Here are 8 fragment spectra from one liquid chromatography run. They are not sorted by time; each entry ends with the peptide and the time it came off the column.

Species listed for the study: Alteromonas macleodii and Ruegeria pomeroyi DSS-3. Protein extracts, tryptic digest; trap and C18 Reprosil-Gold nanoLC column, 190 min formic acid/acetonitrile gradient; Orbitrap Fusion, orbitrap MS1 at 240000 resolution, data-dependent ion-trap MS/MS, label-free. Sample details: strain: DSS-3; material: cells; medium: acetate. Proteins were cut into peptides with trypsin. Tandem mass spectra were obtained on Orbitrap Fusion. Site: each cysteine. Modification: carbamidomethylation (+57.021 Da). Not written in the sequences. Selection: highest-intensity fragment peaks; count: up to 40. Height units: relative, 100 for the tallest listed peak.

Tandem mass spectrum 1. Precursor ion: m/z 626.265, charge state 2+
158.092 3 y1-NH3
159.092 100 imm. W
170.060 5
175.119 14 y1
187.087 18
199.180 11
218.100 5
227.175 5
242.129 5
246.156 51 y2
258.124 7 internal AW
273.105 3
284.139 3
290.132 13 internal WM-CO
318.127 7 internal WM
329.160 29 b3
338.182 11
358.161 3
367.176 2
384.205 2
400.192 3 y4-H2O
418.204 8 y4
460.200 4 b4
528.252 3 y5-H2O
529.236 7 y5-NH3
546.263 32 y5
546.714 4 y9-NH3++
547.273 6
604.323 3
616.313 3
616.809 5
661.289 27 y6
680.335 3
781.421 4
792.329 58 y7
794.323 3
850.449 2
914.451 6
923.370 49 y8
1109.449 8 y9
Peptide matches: {"AAWMMDQGDAR": "99%"}
Elution time: 70.2 minutes

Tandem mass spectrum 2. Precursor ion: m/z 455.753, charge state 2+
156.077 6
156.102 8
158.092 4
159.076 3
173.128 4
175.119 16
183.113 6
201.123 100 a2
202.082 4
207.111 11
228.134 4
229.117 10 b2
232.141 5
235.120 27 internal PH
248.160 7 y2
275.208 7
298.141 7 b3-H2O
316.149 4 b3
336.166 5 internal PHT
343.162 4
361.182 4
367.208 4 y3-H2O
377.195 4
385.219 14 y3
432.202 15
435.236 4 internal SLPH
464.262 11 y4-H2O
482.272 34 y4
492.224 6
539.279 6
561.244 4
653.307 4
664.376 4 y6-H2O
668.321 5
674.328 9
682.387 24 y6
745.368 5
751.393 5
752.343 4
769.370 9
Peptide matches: {"DISLPHTK": "99%"}
Elution time: 51.1 minutes

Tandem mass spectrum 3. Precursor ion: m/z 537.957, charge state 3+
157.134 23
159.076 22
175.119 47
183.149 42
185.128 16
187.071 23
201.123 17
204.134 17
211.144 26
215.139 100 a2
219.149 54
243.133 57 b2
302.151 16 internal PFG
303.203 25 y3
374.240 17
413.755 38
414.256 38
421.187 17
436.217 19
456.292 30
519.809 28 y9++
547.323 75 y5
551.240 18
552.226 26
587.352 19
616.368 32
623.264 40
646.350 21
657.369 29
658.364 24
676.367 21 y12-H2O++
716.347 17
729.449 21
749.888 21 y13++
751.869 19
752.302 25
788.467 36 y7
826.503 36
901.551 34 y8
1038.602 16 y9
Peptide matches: {"LEEMAHLLQPFGVK": "99%"}
Elution time: 109.5 minutes

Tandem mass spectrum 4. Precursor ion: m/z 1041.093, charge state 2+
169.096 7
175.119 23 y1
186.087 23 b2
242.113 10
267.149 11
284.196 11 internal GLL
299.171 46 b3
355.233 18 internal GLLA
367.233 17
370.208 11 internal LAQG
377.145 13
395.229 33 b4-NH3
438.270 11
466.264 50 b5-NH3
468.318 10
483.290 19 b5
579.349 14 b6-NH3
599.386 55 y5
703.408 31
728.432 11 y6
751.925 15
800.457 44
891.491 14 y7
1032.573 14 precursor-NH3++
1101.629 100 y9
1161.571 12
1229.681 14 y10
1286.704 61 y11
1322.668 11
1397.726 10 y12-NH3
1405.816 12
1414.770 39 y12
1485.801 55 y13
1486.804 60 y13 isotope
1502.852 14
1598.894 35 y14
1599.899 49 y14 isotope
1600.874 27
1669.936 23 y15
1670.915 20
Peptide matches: {"QGLLALAQGQPIYEPLTLR": "99%"}
Elution time: 124.7 minutes

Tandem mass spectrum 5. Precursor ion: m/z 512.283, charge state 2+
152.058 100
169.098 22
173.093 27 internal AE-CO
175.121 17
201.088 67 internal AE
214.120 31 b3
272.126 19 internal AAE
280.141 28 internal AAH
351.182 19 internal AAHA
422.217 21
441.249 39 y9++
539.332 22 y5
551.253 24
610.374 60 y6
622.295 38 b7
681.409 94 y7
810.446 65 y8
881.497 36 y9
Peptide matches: {"AAAEAAHAAIK": "99%"}
Elution time: 31.7 minutes

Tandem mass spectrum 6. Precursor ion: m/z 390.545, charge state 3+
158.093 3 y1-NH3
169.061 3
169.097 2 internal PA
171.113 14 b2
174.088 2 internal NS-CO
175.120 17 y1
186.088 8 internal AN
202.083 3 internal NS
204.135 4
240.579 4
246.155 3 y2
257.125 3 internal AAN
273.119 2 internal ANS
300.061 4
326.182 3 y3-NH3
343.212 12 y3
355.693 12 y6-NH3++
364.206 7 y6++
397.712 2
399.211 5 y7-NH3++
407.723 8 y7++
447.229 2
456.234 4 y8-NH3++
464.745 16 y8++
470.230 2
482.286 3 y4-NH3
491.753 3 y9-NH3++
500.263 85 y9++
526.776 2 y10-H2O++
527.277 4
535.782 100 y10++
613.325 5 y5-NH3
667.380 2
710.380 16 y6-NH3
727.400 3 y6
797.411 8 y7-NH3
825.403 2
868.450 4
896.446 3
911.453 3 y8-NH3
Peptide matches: {"VAANSPMRPAR": "99%"}
Elution time: 34.5 minutes

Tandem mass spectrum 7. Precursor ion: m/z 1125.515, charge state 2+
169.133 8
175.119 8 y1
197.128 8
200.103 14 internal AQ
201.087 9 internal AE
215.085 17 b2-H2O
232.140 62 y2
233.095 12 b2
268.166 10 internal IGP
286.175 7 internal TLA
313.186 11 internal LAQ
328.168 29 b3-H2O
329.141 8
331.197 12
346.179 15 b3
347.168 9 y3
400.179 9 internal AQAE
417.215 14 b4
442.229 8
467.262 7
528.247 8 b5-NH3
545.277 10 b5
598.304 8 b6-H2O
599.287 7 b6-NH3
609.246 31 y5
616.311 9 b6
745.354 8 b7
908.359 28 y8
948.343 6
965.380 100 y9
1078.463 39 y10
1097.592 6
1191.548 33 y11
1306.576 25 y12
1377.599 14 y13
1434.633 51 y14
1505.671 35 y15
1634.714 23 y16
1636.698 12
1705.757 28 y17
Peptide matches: {"MTLAQAEAGADIIGPSDMMDGR": "99%"}
Elution time: 110.9 minutes

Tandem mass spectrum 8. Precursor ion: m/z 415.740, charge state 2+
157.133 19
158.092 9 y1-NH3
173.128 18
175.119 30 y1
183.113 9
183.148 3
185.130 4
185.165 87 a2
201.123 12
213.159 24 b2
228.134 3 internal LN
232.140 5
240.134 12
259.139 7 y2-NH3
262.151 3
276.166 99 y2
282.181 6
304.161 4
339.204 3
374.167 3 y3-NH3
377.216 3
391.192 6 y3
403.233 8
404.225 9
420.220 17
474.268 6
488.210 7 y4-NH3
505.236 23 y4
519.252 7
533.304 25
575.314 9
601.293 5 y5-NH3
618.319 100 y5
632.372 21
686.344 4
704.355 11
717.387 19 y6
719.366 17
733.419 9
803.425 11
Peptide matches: {"LVLNDTR": "98%"}
Elution time: 47.3 minutes